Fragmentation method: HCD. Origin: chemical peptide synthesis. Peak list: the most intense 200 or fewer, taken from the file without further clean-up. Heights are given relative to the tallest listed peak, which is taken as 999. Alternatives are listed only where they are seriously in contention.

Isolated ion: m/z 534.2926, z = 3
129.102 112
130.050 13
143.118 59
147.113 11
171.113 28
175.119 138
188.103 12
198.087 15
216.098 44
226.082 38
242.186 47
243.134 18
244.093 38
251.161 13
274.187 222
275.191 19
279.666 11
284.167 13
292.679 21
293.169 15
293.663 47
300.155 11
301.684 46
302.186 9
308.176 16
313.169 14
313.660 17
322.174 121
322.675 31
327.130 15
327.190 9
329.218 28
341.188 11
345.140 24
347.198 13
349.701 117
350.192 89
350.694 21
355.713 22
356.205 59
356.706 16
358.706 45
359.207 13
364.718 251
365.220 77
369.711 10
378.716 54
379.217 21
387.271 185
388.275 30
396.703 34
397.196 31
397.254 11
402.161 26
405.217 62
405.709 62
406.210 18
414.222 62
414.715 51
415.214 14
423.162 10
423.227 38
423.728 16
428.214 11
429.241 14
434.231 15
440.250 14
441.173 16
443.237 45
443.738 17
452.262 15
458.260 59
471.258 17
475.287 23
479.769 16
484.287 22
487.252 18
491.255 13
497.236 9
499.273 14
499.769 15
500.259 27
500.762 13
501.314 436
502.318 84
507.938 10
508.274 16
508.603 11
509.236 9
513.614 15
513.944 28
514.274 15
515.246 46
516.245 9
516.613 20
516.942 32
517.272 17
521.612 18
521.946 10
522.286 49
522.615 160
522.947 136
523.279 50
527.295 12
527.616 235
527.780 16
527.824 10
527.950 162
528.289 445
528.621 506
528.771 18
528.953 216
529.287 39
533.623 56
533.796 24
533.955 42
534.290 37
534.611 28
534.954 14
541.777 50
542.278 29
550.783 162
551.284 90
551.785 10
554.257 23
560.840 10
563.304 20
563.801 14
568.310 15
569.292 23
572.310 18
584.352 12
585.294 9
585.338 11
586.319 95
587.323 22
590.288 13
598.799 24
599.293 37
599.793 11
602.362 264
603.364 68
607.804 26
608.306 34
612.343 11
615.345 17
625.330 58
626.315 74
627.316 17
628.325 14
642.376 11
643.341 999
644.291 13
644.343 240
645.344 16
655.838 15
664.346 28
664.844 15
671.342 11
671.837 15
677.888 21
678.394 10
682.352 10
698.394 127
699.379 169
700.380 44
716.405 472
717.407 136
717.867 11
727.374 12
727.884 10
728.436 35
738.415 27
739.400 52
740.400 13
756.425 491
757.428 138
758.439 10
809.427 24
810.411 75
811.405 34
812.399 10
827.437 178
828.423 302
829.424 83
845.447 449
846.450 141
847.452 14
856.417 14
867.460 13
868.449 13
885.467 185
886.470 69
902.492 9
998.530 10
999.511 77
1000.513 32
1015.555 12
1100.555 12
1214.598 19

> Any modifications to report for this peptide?
Modifications to report: none.

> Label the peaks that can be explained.
y1 175.12; y2 274.19; y3 387.27; y4 501.31; y4(2+) 251.16; y5 602.36; y5(2+) 301.68; y6 716.41; y6(2+) 358.71; y7 845.45; y7(2+) 423.23; y8(2+) 479.77; y9 1015.56; y10(2+) 572.31; b2 242.19; b3 329.22; b4 458.26; b5 586.32; b5(2+) 293.66; b6 643.34; b6(2+) 322.17; b7 756.43; b7(2+) 378.72; b8 885.47; b8(2+) 443.24; b9 999.51; b9(2+) 500.26; b10 1100.56; b10(2+) 550.78; b11 1214.60; b11(2+) 607.80; b12(2+) 664.35; y4-17 484.29; y5-18 584.35; y5-17 585.34; y5-18(2+) 292.68; y5-17(2+) 293.17; y6-18 698.39; y6-17 699.38; y6-18(2+) 349.70; y6-17(2+) 350.19; y7-18 827.44; y7-17 828.42; y7-18(2+) 414.22; y7-17(2+) 414.72; y8-17(2+) 471.26; y9-17 998.53; y9-18(2+) 499.27; y9-17(2+) 499.77; y10-18(2+) 563.30; y12-18(2+) 671.34; y12-17(2+) 671.84; b4-18 440.25; b5-18 568.31; b5-17 569.29; b6-18 625.33; b6-17 626.32; b6-18(2+) 313.17; b6-17(2+) 313.66; b7-18 738.42; b7-17 739.40; b7-18(2+) 369.71; b8-18 867.46; b8-17 868.45; b8-18(2+) 434.23; b9-18(2+) 491.26; b10-18(2+) 541.78; b11-18(2+) 598.80; b11-17(2+) 599.29; b12-17(2+) 655.84; a6 615.35; prec-18(3+) 528.29; prec-17(3+) 528.62; prec(3+) 534.29; int(GI-28) 143.12; int(GI) 171.11; int(NT-28) 188.10; int(NT-18) 198.09; int(NT) 216.10; int(EN-18) 226.08; int(IE) 243.13; int(EN) 244.09; int(GIE) 300.16; int(SEQ-18) 327.13; int(SEQ) 345.14; int(SEQG) 402.16; int(EQGI) 428.21; y2+i 275.19; y5(2+)+i 302.19; b6(2+)+i 322.68; y6-17(2+)+i 350.69; y6(2+)+i 359.21; b7(2+)+i 379.22; y3+i 388.28; y7-17(2+)+i 415.21; y7(2+)+i 423.73; b8(2+)+i 443.74; b9(2+)+i 500.76; y4+i 502.32; prec-17(3+)+i 528.95; prec-17(3+)+2i 529.29; b10-18(2+)+i 542.28; b10(2+)+i 551.28; b10(2+)+2i 551.79; y10-18(2+)+i 563.80; b5+i 587.32; b11-17(2+)+i 599.79; y5+i 603.36; b11(2+)+i 608.31; b6-17+i 627.32; b6-17+2i 628.33; b6+i 644.34; b6+2i 645.34; b12(2+)+i 664.84; y6-17+i 700.38; y6+i 717.41; b7-17+i 740.40; b7+i 757.43; b7+2i 758.44; y7-17+i 829.42; y7+i 846.45; y7+2i 847.45; b8+i 886.47; b9+i 1000.51

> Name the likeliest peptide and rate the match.
KLSEQGIENTNIVR
How sure: 0.99

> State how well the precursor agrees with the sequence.
Theoretical m/z = 534.2933, thus error = -1.3 ppm.

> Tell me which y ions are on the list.
y1, y2, y3, y4, y5, y6, y7, y8, y9 and y10.